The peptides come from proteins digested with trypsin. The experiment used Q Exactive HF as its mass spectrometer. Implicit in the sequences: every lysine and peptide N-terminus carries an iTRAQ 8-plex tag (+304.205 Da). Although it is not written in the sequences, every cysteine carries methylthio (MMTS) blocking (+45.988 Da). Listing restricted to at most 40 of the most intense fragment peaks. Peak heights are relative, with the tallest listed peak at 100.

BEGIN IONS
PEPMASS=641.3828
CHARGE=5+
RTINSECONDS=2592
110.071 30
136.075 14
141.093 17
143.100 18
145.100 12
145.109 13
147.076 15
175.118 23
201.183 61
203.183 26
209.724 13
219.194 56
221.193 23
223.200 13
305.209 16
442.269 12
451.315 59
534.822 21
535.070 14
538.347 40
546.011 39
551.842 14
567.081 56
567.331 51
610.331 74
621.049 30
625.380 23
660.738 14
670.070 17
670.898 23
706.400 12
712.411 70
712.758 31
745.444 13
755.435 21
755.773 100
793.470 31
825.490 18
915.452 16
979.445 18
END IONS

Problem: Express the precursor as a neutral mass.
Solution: Computed: 3201.878 Da. Method: (m/z − 1.00728) × 5.

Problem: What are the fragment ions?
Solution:
y1 +K	451.315
y2 +S	538.347
y3 +S	625.380
y4 +S	712.411
y5 +I	825.490
b1 +H	442.269
b4++ +LKD	551.842
b6+++ +TK	546.011
b8+++ +PQ	621.049
b9+++ +F	670.070
b10+++ +Q	712.758
b11+++ +E	755.773
b12+++ +I	793.470
immonium H	110.071
tag ion	305.209

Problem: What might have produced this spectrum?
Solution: HLKDTKPQFQEIISSSK [secure, 99%]

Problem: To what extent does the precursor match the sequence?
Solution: Using the theoretical m/z of 641.3832, one obtains an error of -0.6 ppm.